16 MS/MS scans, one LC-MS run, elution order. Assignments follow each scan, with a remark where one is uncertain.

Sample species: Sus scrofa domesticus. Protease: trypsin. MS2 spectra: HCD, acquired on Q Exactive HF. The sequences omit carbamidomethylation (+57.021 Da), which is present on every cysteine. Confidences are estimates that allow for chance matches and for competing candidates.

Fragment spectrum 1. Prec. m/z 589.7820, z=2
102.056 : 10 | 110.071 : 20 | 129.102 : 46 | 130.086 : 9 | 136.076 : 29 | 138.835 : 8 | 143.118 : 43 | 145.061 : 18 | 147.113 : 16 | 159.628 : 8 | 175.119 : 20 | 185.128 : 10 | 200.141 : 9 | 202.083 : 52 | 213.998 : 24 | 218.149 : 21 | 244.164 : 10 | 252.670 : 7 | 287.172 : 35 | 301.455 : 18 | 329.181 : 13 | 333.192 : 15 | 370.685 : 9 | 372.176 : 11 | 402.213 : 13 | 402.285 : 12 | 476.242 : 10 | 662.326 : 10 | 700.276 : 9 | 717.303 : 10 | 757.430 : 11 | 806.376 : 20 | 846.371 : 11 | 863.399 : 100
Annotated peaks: 129.102 y_1-H2O; 130.086 y_1-NH3; 145.061 b_2; 147.113 y_1; 202.083 b_3; 333.192 y_2; 662.326 y_5; 806.376 y_7; 846.371 y_8-NH3; 863.399 y_8
Peptide call: SGGIGGSNTNWK selected as M+1
Est. probability: 0.99
Modified residues: none

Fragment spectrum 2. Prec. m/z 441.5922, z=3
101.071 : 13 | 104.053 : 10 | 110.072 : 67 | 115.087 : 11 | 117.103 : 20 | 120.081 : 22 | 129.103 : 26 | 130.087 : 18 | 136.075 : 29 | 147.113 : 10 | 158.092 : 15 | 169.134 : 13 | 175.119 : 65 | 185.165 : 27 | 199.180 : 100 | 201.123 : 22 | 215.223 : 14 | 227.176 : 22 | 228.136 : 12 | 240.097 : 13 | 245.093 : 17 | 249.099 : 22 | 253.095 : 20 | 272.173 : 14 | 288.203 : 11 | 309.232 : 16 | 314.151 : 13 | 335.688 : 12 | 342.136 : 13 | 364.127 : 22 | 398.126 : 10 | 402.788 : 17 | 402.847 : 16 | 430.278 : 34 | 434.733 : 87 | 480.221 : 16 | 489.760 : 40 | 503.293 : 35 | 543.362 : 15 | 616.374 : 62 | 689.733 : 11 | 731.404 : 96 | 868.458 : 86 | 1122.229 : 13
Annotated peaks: 101.071 imm(Q); 110.072 imm(H); 158.092 y_1-NH3; 175.119 y_1; 199.180 a_2; 227.176 b_2; 228.136 int VQ; 253.095 int HD; 288.203 y_2; 434.733 y_7^2+; 480.221 int VQHD; 489.760 y_8-H2O^2+; 503.293 y_4; 616.374 y_5; 731.404 y_6; 868.458 y_7
Peptide call: LLVQHDINTLR selected as M+1
Est. probability: 0.99
Modified residues: none

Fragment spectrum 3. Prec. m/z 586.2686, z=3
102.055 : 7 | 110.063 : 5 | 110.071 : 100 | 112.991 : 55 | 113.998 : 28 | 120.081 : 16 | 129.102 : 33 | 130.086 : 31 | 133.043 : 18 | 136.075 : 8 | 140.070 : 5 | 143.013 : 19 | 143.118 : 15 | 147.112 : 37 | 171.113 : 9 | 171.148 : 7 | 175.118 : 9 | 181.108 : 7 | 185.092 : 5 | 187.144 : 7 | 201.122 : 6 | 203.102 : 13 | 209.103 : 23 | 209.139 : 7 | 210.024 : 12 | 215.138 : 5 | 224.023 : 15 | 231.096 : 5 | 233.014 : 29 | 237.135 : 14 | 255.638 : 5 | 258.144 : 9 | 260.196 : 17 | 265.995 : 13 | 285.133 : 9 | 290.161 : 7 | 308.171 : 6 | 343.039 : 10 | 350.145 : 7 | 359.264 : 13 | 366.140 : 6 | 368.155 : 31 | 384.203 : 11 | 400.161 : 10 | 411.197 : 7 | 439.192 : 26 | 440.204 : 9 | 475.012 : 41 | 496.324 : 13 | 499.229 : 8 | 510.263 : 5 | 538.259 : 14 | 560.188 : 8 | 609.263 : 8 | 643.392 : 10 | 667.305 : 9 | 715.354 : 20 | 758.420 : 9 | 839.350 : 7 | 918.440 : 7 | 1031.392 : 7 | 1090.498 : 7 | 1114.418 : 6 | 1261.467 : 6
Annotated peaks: 102.055 imm(E); 110.071 imm(H); 120.081 imm(F); 129.102 y_1-H2O; 130.086 y_1-NH3; 133.043 imm(C(cam)); 143.118 int AV-CO; 147.112 y_1; 171.113 int AV; 181.108 int HA-CO; 203.102 a_2; 209.103 int HA; 209.139 int HV-CO; 231.096 b_2; 237.135 int HV; 260.196 y_2; 285.133 int FH; 308.171 int HAV; 350.145 b_3-H2O; 359.264 y_3; 368.155 b_3; 384.203 int FHV; 400.161 int DFH; 411.197 a_4; 439.192 b_4; 496.324 y_4; 499.229 int DFHV; 510.263 a_5; 538.259 b_5; 560.188 int CDFH; 643.392 y_5; 667.305 b_6; 758.420 y_6; 839.350 b_8; 918.440 y_7; 1090.498 y_9; 1114.418 b_10; 1261.467 b_11
Peptide call: TEHAVEGDCDFHVLK
Est. probability: 0.99
Modified residues: only the fixed ones; Mass error: -2.7 ppm

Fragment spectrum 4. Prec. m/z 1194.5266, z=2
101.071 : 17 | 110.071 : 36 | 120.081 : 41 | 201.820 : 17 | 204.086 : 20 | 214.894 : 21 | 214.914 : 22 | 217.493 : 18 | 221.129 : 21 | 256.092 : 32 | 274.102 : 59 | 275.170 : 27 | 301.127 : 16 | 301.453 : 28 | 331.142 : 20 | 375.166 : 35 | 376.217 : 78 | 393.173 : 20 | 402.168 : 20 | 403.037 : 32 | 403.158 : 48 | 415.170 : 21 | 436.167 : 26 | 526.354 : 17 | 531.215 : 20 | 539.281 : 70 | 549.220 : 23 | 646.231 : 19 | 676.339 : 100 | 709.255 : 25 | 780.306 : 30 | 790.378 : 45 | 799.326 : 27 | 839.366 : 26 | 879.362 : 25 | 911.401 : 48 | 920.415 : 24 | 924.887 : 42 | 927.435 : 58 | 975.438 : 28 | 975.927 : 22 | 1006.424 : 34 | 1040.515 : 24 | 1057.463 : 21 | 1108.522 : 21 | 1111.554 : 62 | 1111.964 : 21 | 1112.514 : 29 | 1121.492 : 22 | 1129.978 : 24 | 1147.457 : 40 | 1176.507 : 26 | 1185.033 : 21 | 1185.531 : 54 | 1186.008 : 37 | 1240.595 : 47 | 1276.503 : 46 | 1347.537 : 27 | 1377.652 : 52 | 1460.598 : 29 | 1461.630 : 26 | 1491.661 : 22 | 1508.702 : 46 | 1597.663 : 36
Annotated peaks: 101.071 imm(Q); 110.071 imm(H); 120.081 imm(F); 256.092 b_3-H2O; 274.102 b_3; 275.170 y_2; 301.127 int HY; 331.142 int CAV; 375.166 int YTQ-H2O; 376.217 y_3; 393.173 int YTQ; 403.158 b_4-H2O; 415.170 int NHY; 531.215 b_5-H2O; 539.281 y_4; 549.220 b_5; 676.339 y_5; 709.255 b_6; 780.306 b_7; 790.378 y_6; 879.362 b_8; 911.401 y_15-NH3^2+; 924.887 b_16^2+; 927.435 y_7; 975.438 y_16-NH3^2+; 1006.424 b_17^2+; 1040.515 y_8; 1111.554 y_9; 1111.964 b_19-H2O^2+; 1147.457 b_10; 1185.033 precursor-H2O^2+; 1185.531 precursor-NH3^2+; 1240.595 y_10; 1276.503 b_11; 1347.537 b_12; 1377.652 y_11; 1460.598 b_13; 1491.661 y_12-NH3; 1508.702 y_12; 1597.663 b_14
Peptide call: GDTFQCAVMHEALHNHYTQK selected as M+1
Est. probability: 0.90
Modified residues: only the fixed ones; Source protein: IgG heavy chain (IGHG, L8B0Y6); Taxon: Sus scrofa

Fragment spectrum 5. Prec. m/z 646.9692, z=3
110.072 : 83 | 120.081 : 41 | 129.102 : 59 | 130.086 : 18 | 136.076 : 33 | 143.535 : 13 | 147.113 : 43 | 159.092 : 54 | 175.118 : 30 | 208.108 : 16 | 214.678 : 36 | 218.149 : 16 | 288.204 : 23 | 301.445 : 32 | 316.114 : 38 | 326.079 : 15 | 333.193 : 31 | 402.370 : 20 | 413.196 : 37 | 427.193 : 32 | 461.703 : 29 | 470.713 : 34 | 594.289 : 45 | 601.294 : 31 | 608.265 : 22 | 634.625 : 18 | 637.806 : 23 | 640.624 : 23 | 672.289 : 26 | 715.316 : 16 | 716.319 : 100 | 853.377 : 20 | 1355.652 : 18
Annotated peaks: 110.072 imm(H); 120.081 imm(F); 129.102 y_1-H2O; 130.086 y_1-NH3; 147.113 y_1; 159.092 imm(W); 333.193 y_2; 427.193 b_7^2+; 461.703 b_8-H2O^2+; 470.713 b_8^2+; 601.294 b_5; 608.265 b_10^2+; 640.624 precursor-NH3^3+; 716.319 b_6; 853.377 b_7
Peptide call: SRLEDDHSFQQFNWK selected as M+2
Est. probability: 0.95
Modified residues: none

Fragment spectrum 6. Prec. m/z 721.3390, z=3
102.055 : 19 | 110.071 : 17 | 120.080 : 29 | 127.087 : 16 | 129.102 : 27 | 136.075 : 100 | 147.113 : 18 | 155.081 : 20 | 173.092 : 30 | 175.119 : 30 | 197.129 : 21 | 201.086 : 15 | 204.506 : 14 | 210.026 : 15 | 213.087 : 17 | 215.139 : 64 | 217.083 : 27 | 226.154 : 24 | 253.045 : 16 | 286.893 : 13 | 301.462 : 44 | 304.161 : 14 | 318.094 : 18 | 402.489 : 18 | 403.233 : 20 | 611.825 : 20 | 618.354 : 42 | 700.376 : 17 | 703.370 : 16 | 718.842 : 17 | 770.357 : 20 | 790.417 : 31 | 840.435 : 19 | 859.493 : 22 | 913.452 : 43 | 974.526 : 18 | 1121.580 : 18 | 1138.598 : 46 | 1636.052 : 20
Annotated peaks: 102.055 a_1; 120.080 imm(F); 136.075 imm(Y); 175.119 y_1; 215.139 a_2; 217.083 int SE; 304.161 y_2; 318.094 int SDD; 403.233 y_3; 611.825 y_10^2+; 618.354 y_5; 770.357 y_13^2+; 859.493 y_7; 974.526 y_8; 1121.580 y_9
Peptide call: ELYSESDDTFDQISKVER selected as M+1
Est. probability: 0.99
Modified residues: none

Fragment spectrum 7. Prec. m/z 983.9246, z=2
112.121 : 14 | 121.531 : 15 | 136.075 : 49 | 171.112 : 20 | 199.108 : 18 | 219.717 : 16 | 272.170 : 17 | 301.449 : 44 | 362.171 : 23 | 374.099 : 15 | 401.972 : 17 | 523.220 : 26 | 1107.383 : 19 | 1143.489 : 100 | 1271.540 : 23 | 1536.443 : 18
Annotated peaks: 136.075 imm(Y); 171.112 a_2; 199.108 b_2; 272.170 y_2; 362.171 b_3; 523.220 int PYFD; 1143.489 y_9; 1271.540 y_11
Peptide call: TPYFDAGAPCPEQEMPR selected as M+1
Est. probability: 0.90
Modified residues: only the fixed ones

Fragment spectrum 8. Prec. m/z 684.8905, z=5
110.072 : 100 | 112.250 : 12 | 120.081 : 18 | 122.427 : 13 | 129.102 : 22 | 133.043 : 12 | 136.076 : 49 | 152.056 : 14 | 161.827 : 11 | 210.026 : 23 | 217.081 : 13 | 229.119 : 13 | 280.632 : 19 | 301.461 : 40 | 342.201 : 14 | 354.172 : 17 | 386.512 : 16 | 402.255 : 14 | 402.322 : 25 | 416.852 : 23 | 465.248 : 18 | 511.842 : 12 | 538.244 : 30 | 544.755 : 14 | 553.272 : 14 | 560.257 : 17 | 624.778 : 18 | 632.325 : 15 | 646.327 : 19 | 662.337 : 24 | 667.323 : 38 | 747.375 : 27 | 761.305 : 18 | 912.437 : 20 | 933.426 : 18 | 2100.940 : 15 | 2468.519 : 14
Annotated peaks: 110.072 imm(H); 120.081 imm(F); 133.043 imm(C(cam)); 136.076 imm(Y); 280.632 b_5^2+; 354.172 b_6^2+; 416.852 b_10^3+; 544.755 b_9^2+; 560.257 b_5; 624.778 b_10^2+; 761.305 y_6; 933.426 b_8-H2O
Peptide call: HDLGHFMLHCLTTDEYN(deam)GHNTYPSHEYE selected as M+2
Est. probability: 0.45
Alternative assignments: HDLGHFMLHCLTTDEYNGHN(deam)TYPSHEYE selected as M+2 - 0.10; HDLGHFMLHCLTTDEYNGHNTYPSHEYE selected as M+3 - 0.05
Either deamidation, or the instrument picked a heavier isotope.

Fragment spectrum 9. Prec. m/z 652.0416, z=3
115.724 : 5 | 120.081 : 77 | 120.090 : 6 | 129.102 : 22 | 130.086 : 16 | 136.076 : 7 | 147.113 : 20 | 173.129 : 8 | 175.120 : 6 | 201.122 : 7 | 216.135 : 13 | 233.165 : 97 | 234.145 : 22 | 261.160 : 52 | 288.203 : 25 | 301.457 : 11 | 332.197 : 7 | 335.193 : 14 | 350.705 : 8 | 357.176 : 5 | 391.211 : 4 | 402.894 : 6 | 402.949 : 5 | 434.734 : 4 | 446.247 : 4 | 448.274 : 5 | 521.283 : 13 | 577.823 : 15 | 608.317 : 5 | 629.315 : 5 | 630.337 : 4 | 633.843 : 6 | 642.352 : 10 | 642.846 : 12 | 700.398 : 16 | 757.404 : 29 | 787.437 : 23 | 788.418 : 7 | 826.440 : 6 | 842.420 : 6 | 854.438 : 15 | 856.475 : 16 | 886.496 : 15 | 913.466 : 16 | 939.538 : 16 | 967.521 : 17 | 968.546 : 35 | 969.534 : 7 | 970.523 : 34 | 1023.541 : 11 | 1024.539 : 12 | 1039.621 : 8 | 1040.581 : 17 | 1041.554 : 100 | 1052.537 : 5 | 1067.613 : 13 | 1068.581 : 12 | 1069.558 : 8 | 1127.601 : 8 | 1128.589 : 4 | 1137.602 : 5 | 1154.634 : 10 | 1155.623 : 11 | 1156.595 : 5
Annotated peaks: 173.129 a_2; 175.120 y_1; 201.122 b_2; 288.203 y_2; 350.705 y_6^2+; 700.398 y_6; 787.437 y_7; 886.496 y_8; 968.546 b_10; 1039.621 a_11; 1067.613 b_11
Peptide call: TVIRLPSGSGVVSPTVDIR selected as M+1
Est. probability: 0.90
Modified residues: none

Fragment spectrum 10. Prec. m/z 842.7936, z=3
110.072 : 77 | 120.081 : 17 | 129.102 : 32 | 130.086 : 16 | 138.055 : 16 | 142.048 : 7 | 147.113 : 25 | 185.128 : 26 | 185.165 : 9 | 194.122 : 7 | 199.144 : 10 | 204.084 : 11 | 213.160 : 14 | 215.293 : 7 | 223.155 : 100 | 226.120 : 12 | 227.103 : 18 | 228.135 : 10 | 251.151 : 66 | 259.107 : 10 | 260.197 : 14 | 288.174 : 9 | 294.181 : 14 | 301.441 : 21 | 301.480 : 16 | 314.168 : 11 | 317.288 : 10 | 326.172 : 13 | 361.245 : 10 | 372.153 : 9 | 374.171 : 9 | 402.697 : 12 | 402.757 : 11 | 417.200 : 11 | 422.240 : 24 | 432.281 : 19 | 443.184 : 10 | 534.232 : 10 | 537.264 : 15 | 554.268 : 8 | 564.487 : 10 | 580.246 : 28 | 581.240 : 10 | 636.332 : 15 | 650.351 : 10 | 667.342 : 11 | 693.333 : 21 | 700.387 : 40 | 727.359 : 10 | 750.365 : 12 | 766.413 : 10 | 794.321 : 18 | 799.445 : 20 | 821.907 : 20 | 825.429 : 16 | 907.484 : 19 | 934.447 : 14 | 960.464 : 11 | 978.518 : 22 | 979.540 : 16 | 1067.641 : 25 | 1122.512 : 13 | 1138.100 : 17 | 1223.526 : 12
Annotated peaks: 110.072 imm(H); 129.102 y_1-H2O; 130.086 y_1-NH3; 147.113 y_1; 223.155 a_2; 226.120 int AGP; 251.151 b_2; 260.197 y_2; 361.245 y_3; 417.200 int SSLE; 432.281 y_4; 667.342 b_6; 766.413 b_7; 821.907 b_16^2+; 934.447 b_18^2+; 1067.641 y_10; 1138.100 y_22^2+
Peptide call: HISSLEVIGAGPHCPSPQLIATLK selected as M+1
Est. probability: 0.90
Modified residues: only the fixed ones

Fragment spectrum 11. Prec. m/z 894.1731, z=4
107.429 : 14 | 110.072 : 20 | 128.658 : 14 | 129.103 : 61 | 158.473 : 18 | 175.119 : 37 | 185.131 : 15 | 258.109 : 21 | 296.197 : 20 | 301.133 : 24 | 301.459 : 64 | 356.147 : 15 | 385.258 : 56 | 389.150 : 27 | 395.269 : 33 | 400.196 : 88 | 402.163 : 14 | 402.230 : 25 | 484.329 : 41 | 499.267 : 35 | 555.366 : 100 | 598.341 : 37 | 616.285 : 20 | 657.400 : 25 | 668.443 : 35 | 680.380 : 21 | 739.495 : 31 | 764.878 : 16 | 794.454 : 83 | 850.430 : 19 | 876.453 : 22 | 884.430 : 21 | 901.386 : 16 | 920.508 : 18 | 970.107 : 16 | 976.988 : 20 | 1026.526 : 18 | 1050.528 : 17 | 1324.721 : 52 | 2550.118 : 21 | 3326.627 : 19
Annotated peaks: 175.119 y_1; 356.147 int PEE; 385.258 y_3; 389.150 int MEQ; 484.329 y_4; 555.366 y_5; 668.443 y_6; 739.495 y_7; 976.988 y_17-NH3^2+; 1324.721 y_12
Peptide call: LKEPMEMEQETEQEMEQKPEETEALAVPLR selected as M+1
Est. probability: 0.45

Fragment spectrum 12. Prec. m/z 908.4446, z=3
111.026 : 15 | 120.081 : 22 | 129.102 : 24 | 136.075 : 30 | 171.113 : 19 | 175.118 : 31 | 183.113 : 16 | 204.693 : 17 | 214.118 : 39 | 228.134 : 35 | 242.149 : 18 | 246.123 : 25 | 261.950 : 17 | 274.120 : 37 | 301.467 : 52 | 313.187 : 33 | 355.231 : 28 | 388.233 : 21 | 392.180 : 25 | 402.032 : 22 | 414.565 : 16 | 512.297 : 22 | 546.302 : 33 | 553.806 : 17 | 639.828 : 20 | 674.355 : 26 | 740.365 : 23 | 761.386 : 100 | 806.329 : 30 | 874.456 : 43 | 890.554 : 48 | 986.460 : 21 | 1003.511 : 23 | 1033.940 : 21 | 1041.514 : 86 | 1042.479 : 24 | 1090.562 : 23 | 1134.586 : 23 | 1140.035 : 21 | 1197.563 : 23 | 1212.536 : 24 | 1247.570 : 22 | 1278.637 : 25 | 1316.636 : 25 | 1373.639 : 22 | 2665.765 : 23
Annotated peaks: 136.075 imm(Y); 175.118 y_1; 214.118 b_3; 242.149 int AAV; 313.187 b_4; 355.231 int AAVL; 388.233 y_4; 546.302 y_6; 674.355 y_7; 761.386 y_8; 1003.511 y_10; 1090.562 y_11; 1140.035 y_23-H2O^2+; 1316.636 y_13; 1373.639 y_14
Peptide call: AAAVLPTVGEGYGYGPESELSQASAAAR selected as M+1
Est. probability: 0.90
Modified residues: none

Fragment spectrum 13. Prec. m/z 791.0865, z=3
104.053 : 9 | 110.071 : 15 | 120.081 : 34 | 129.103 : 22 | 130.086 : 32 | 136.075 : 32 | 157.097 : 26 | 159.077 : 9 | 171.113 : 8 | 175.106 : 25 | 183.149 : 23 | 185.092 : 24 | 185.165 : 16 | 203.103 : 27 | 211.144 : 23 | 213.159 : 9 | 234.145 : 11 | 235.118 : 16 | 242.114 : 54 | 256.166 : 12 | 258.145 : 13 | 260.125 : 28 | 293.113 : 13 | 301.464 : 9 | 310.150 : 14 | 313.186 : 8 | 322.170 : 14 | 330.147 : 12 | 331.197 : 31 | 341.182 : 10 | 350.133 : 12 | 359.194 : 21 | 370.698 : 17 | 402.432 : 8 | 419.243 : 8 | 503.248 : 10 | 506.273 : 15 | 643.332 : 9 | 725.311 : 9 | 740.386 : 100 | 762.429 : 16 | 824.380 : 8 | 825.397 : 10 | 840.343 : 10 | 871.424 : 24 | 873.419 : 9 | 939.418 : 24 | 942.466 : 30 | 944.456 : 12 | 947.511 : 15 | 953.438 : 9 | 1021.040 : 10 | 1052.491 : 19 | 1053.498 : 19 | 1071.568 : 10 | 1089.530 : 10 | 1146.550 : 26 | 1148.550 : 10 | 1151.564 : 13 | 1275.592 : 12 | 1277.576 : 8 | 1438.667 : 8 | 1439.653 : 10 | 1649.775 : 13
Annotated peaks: 104.053 imm(M); 120.081 imm(F); 129.103 y_1-H2O; 130.086 y_1-NH3; 234.145 y_2; 258.145 y_5-H2O^2+; 330.147 b_3; 947.511 y_18^2+; 1021.040 y_19^2+; 1071.568 y_20^2+
Peptide call: MPTFGLSLLEPRPTAPEAVESK selected as M+1
Est. probability: 0.60

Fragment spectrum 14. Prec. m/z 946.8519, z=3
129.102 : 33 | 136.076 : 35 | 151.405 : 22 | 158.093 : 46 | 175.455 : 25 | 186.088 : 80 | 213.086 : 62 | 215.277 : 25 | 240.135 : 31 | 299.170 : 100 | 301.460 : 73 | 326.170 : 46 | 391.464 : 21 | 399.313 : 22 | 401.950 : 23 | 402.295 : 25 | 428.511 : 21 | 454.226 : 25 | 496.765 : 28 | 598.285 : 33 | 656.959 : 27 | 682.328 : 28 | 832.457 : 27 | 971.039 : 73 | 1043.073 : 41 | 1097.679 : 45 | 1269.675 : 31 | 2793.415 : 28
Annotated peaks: 129.102 y_1-H2O; 158.093 a_2; 186.088 b_2; 299.170 b_3; 326.170 int LPD; 454.226 int PDIQ; 971.039 y_19^2+; 1043.073 y_21^2+; 1097.679 y_10; 1269.675 y_25^2+
Peptide call: NALPDIQGSPTTGGTSELPLKLEALSVK selected as M+2
Est. probability: 0.60

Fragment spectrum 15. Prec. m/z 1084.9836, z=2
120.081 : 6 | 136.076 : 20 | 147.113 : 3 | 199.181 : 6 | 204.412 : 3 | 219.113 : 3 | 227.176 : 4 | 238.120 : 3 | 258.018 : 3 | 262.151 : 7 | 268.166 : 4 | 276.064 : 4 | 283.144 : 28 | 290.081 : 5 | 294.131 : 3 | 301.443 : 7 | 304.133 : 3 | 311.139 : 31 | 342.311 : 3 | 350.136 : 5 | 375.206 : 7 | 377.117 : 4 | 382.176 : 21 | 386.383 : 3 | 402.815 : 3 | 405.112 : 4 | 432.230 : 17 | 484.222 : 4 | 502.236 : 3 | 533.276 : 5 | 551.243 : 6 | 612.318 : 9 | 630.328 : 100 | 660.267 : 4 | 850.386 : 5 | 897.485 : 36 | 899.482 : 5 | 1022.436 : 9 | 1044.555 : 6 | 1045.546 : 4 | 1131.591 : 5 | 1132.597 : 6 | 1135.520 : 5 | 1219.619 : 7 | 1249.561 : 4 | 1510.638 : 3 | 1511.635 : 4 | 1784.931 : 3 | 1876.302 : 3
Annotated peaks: 120.081 imm(F); 136.076 imm(Y); 147.113 y_1; 219.113 int FA; 268.166 int PGI; 276.064 int DC; 283.144 a_2; 290.081 int CE; 311.139 b_2; 350.136 int AYD; 375.206 y_3; 382.176 b_3; 432.230 y_4; 484.222 int PTGPM; 533.276 y_5; 612.318 y_6-H2O; 630.328 y_6; 660.267 b_5; 897.485 y_9; 1044.555 y_10; 1131.591 y_11; 1132.597 y_11 M+1
Peptide call: YFAYDCESSFPGIPTGPMK selected as M+2
Est. probability: 0.99
Modified residues: only the fixed ones

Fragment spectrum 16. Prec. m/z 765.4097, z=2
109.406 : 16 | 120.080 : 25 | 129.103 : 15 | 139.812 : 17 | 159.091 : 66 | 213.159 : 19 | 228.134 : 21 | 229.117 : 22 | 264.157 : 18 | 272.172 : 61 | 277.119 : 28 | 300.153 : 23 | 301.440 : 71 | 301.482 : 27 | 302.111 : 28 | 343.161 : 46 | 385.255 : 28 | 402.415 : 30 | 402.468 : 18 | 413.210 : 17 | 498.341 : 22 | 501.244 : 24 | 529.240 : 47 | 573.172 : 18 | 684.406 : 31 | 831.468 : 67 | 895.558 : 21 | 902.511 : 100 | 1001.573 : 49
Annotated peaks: 120.080 imm(F); 159.091 imm(W); 228.134 b_2; 229.117 int ID; 272.172 y_2; 300.153 int GEI; 302.111 int DW; 343.161 b_3; 385.255 y_3; 498.341 y_4; 501.244 a_4; 529.240 b_4; 684.406 y_6; 831.468 y_7; 902.511 y_8; 1001.573 y_9
Peptide call: (carb)-AIDWVAFGEIIPR
Est. probability: 0.90
Modified residues: carbamylation on the N-terminus; Mass error: +0.7 ppm